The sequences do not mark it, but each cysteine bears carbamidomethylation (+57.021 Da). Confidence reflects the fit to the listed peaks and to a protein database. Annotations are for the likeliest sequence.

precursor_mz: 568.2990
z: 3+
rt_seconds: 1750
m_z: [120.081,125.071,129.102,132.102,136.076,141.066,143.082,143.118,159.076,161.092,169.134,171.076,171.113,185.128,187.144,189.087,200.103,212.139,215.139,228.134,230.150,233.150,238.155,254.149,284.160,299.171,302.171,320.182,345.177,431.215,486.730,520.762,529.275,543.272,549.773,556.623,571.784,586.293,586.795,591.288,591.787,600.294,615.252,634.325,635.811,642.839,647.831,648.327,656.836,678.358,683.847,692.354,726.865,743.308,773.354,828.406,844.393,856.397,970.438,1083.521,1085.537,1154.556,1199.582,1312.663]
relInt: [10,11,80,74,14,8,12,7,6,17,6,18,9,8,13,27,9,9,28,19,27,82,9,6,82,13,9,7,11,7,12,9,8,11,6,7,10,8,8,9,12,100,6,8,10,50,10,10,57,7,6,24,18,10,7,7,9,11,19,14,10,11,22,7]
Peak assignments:
120.081: Imm-F
132.102: y1
141.066: int AS-H2O
143.118: int LG-CO
159.076: int AS
161.092: int ST-CO
171.076: int ST-H2O
171.113: int LG
185.128: int LA
189.087: int ST
200.103: int AQ
212.139: b2-H2O
215.139: y2-H2O
228.134: int LGG
230.150: b2
233.150: y2
299.171: int QLG
302.171: y3-H2O
320.182: y3
345.177: b3
486.730: b9++
543.272: b10++
571.784: b11++
591.288: b12-H2O++
591.787: b12-NH3++
600.294: b12++
647.831: b13-H2O++
648.327: b13-NH3++
656.836: b13++
683.847: b14-NH3++
692.354: b14++
726.865: b15-H2O++
773.354: b7
844.393: b8
1085.537: b10
1199.582: b12
1312.663: b13
Proposed peptide: TKDSFGHAQLGGLASTL (confidence 99%)
Calculated monoisotopic mass: 1701.8686 Da | Precursor mass error: +3.9 ppm | Intensity explained: 63% | Bond coverage: 12 of 16 | Species: Acetivibrio thermocellus

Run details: Cells separated from substrate by centrifugation, bead-beating lysis, SDS-PAGE with each lane cut into 16 slices, in-gel trypsin digestion, C18 desalting; nanoLC-MS/MS on Q Exactive, 90 min gradient, data-dependent top-10, label-free quantification. Experimental condition: organism: SEM1b microbial consortium (Ruminiclostridium thermocellum, Coprothermobacter proteolyticus, Methanothermobacter thermautotrophicus and others); material: cells from culture; medium: spruce cellulose medium; time: 38 h. Digestion: trypsin. Precursors were fragmented using HCD; instrument: Q Exactive.